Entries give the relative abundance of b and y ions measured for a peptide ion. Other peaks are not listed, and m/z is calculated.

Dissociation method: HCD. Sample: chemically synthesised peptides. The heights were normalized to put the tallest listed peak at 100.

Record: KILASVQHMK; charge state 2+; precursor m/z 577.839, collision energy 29
147.113 = 26.0 "y1", 242.186 = 13.9 "b2"
278.153 = 5.7 "y2", 355.270 = 3.1 "b3"
415.212 = 15.6 "y3", 439.266 = 11.1 "b8++"
457.250 = 3.3 "y8++", 513.792 = 4.7 "y9++"
543.271 = 3.5 "y4", 642.339 = 4.6 "y5"
729.371 = 21.2 "y6", 740.466 = 3.9 "b7"
800.408 = 43.9 "y7", 877.525 = 4.1 "b8"
913.492 = 100.0 "y8", 1026.576 = 28.4 "y9"

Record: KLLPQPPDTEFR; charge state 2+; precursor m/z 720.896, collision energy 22
175.119 = 3.5 "y1", 242.186 = 4.1 "b2"
322.187 = 25.4 "y2", 355.270 = 71.5 "b3"
431.209 = 6.9 "y7++", 543.764 = 39.4 "y9++"
552.278 = 20.8 "y4", 580.382 = 21.5 "b5"
600.306 = 39.2 "y10++", 656.848 = 2.4 "y11++"
861.410 = 42.1 "y7", 889.514 = 15.7 "b8"
989.469 = 4.4 "y8", 1086.521 = 100.0 "y9"
1119.604 = 11.8 "b10", 1199.605 = 8.9 "y10"
1312.690 = 7.8 "y11"

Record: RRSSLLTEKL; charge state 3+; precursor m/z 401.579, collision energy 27
132.102 = 20.9 "y1", 157.108 = 1.0 "b2++"
200.624 = 0.6 "b3++", 244.140 = 1.6 "b4++"
260.197 = 7.3 "y2", 300.682 = 3.4 "b5++"
313.210 = 0.6 "b2", 357.224 = 12.0 "b6++"
389.239 = 0.9 "y3", 402.247 = 16.7 "y7++"
407.748 = 23.5 "b7++", 472.270 = 100.0 "b8++"
490.287 = 1.5 "y4", 536.317 = 65.1 "b9++"
600.358 = 0.8 "b5", 713.442 = 1.1 "b6"
943.532 = 0.6 "b8"